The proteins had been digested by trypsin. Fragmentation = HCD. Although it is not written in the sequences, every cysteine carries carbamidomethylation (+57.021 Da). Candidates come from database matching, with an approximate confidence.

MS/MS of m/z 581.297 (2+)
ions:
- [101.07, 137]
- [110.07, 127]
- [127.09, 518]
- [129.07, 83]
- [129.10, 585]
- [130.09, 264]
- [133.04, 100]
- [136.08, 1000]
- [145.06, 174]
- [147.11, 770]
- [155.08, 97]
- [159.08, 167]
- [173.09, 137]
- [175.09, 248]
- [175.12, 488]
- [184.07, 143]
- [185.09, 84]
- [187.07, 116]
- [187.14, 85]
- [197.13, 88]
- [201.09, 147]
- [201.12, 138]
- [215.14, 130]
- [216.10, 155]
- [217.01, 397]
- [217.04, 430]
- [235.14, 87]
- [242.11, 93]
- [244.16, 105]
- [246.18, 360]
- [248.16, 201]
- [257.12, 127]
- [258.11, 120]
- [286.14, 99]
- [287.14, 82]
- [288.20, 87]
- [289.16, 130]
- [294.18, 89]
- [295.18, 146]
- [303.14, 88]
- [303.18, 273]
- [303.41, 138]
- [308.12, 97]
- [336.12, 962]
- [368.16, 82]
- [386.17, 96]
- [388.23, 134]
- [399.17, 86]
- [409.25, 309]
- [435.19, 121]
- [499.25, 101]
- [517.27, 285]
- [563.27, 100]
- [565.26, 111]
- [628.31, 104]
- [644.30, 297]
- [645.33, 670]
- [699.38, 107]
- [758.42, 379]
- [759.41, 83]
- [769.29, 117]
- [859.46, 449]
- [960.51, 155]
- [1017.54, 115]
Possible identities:
#1 GSGTTIQEVNR | 99%
Mods: none | Elemental formula: C46H80N16O19 | Calculated mass: 1160.5786 Da | Share of listed intensity explained: 25% | Order taken from the database: G1-S2
Identified fragments:
645.33 b7
175.12 y1
859.46 y7
758.42 y6
517.27 b6
145.06 b2
960.51 y8
184.07 b3-H2O
101.07 imm(Q)
388.23 y3
289.16 y2
1017.54 y9
628.31 y5-NH3
499.25 b6-H2O
386.17 b5-H2O